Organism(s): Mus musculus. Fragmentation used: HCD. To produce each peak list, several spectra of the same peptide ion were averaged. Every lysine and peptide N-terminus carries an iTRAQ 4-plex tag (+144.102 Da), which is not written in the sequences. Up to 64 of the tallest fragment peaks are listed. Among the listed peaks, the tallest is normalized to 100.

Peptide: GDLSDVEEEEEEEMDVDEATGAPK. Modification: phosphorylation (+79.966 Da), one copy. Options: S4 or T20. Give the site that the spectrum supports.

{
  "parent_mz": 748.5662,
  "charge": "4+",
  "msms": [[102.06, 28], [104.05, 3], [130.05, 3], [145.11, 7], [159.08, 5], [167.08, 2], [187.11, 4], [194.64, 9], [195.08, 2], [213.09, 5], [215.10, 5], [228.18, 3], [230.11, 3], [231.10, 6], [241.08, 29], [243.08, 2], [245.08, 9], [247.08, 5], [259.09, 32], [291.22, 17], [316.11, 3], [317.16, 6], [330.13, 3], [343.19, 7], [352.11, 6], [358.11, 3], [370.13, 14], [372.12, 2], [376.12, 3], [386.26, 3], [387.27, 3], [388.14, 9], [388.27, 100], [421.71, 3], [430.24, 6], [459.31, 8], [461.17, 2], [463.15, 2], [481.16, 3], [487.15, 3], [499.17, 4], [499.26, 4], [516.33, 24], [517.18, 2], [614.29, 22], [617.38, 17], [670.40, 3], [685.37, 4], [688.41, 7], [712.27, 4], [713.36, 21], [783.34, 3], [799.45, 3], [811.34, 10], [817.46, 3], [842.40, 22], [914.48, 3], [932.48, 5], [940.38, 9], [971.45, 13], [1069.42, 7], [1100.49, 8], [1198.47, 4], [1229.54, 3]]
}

The site that agrees with y5 at 617.38, b6 at 811.34 and b7 at 940.38 is S4 and not T20. Result: site S4, GDLS[+79.9663]DVEEEEEEEMDVDEATGAPK.

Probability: 0.99
Fragment annotation: 291.22 (y1), 388.27 (y2), 194.64 (y2 2+), 459.31 (y3), 516.33 (y4), 617.38 (y5), 688.41 (y6), 817.46 (y7), 932.48 (y8), 317.16 (b2), 430.24 (b3), 712.27 (b5), 811.34 (b6), 940.38 (b7), 1069.42 (b8), 1198.47 (b9), 670.40 (y6-H2O), 799.45 (y7-H2O), 914.48 (y8-H2O), 499.26 (b4-H3PO4), 614.29 (b5-H3PO4), 713.36 (b6-H3PO4), 842.40 (b7-H3PO4), 971.45 (b8-H3PO4), 1100.49 (b9-H3PO4), 1229.54 (b10-H3PO4), 783.34 (a6), 159.08 (int(TG)), 187.11 (int(DV-CO)), 215.10 (int(DV)), 230.11 (int(ATG)), 231.10 (int(EE-CO)), 241.08 (int(EE-H2O)), 245.08 (int(DE)), 247.08 (int(MD)), 259.09 (int(EE)), 316.11 (int(DEA)), 330.13 (int(DVD)), 358.11 (int(EMD-H2O)), 370.13 (int(EEE-H2O)), 376.12 (int(EMD)), 388.14 (int(EEE)), 461.17 (int(MDVD)), 517.18 (int(EEEE)), 102.06 (immonium E), 104.05 (immonium M), 145.11 (tag ion)